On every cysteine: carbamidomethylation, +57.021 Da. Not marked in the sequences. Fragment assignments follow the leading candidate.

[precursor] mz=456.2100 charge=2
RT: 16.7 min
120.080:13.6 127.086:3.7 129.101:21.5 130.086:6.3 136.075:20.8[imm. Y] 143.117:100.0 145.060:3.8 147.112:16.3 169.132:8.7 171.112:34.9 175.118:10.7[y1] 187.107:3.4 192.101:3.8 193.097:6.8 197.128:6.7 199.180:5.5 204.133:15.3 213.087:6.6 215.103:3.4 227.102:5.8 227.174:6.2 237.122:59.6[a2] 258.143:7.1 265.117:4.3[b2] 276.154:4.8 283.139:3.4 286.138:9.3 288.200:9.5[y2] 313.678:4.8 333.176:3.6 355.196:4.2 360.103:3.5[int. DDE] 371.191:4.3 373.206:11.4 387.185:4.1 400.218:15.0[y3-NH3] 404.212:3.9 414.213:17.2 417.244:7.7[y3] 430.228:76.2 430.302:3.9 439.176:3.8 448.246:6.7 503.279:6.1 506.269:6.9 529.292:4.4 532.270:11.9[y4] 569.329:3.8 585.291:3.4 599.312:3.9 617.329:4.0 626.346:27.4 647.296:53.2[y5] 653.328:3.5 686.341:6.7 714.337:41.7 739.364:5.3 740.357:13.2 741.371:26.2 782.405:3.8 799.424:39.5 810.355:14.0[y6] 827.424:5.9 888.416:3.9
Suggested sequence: TYDDEIR
Reliability: 0.99
Lower-ranked matches: n/a
Formula: C38H58N10O16
Mass error: +2.4 ppm
Share of listed intensity explained: 24%
Species: Caenorhabditis elegans
Measured neutral mass: 910.405 Da
Order not shown by the fragments: none

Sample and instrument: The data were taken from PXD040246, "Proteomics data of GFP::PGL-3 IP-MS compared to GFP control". Organism(s): Caenorhabditis elegans. Sample conditions: material: embryos; treatment: heat stress (26 °C); extract: GFP-Trap immunoprecipitation. Digestion protease: trypsin. Instrument used: Orbitrap Exploris 480. Fragmentation used: HCD.